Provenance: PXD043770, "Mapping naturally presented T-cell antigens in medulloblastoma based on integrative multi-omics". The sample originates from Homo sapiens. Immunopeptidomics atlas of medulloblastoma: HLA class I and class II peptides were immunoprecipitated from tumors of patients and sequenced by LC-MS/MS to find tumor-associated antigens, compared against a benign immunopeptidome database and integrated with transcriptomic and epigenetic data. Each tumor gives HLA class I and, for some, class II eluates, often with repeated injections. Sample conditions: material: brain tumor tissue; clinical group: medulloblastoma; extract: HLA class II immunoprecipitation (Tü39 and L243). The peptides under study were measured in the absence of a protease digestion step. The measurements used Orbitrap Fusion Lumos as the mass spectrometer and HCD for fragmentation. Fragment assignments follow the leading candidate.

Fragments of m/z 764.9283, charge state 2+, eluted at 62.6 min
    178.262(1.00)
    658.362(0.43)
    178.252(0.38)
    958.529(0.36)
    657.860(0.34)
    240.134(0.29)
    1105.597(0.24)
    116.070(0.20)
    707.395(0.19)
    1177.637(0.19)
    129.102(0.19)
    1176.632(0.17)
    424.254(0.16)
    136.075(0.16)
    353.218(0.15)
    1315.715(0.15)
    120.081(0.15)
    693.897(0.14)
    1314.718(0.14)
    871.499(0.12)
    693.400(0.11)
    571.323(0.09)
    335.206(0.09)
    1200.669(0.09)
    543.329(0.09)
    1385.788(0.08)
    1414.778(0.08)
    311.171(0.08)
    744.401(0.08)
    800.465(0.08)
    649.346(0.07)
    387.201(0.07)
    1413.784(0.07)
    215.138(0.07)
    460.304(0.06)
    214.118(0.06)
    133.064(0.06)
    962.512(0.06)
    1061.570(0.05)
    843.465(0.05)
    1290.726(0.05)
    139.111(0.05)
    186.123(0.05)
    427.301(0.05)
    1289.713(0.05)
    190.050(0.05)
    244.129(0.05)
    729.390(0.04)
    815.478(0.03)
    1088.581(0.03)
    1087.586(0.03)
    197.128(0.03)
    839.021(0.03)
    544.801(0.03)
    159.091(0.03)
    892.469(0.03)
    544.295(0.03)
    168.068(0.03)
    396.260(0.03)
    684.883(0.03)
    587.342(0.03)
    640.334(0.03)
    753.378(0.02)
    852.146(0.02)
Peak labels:
y1 +P 116.07
y2 +V 215.14
y7 800.47
y8 +A 871.50
y9 +S 958.53
y10 +F 1105.60
y11 +A 1176.63
y12 +I 1289.71
b2 +[-17.0265]-QK 240.13
b3 +I 353.22
b4 +A 424.25
b5 +F 571.32
b7 +SA 729.39
b10 +TRT 1087.59
b10^2+ 544.30
b11 +I 1200.67
b12 +N 1314.72
b12^2+ 657.86
b13 +V 1413.78
b13^2+ 707.40
y2-H2O 197.13
y3-H2O 311.17
y10-NH3 1088.58
b3-H2O 335.21
b12-NH3^2+ 649.35
a4 396.26
a5 543.33
a13 1385.79
int(NV-CO) 186.12
int(NV) 214.12
immonium F 120.08
b10^2+ iso1 544.80
b12^2+ iso1 658.36
y11 iso1 1177.64
y12 iso1 1290.73
b12 iso1 1315.72
b13 iso1 1414.78
Possible peptides: {"[-17.0265]-QKIAFSATRTINVP": "99%"}
PTMs: cyclisation to pyroglutamate on the N-terminus
Calculated monoisotopic mass: 1527.8409 Da
Explained intensity: 61%
Bonds covered: 10 of 13
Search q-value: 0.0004
Organism: Homo sapiens
Neutral mass: 1527.842 Da